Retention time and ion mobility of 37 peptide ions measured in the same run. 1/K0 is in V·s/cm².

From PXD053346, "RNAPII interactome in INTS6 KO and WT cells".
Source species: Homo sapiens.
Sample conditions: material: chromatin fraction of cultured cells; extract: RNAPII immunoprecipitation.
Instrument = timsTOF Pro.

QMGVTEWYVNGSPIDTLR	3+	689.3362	35.3	0.916
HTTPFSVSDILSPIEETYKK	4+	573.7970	34.9	0.835
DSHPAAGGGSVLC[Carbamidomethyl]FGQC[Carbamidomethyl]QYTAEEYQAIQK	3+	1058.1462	29.1	1.017
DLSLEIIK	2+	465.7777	31.3	0.809
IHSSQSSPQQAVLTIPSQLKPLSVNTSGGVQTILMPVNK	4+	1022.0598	37.0	1.024
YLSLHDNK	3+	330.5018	10.9	0.698
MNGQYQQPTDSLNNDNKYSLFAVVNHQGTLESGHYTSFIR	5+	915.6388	32.0	1.055
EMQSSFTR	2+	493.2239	11.9	0.801
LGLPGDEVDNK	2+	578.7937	19.0	0.868
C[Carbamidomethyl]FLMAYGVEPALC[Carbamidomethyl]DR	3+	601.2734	34.7	0.893
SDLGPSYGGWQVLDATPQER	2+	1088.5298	32.3	1.171
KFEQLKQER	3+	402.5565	7.5	0.743
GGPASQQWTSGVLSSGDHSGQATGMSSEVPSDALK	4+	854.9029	27.3	1.047
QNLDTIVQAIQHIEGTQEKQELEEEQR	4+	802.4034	38.0	0.913
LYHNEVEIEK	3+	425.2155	12.9	0.736
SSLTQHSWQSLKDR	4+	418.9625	14.9	0.747
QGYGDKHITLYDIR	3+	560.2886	20.1	0.846
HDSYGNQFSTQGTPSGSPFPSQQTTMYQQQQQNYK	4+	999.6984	23.7	0.912
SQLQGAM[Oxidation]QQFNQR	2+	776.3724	14.1	0.959
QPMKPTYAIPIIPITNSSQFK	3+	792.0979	33.9	0.919
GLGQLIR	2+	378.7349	21.5	0.735
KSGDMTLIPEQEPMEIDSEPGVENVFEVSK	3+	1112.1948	36.2	1.065
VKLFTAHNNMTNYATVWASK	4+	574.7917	26.6	0.863
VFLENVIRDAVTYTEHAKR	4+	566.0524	37.1	0.820
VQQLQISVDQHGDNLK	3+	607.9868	19.4	0.871
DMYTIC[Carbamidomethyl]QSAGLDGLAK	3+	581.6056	30.3	0.860
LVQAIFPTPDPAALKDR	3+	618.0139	30.2	0.858
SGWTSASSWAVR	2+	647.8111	25.5	0.915
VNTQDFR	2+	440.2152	11.2	0.751
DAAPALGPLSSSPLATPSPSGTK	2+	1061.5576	31.3	1.158
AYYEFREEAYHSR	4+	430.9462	15.5	0.760
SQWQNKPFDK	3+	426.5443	13.0	0.682
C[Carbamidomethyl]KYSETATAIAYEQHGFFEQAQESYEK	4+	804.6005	28.0	1.000
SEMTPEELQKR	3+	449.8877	12.6	0.756
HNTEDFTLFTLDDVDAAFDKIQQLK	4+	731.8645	42.7	0.942
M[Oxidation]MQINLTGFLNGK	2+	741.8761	35.2	0.997
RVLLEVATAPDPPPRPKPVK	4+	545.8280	17.9	0.817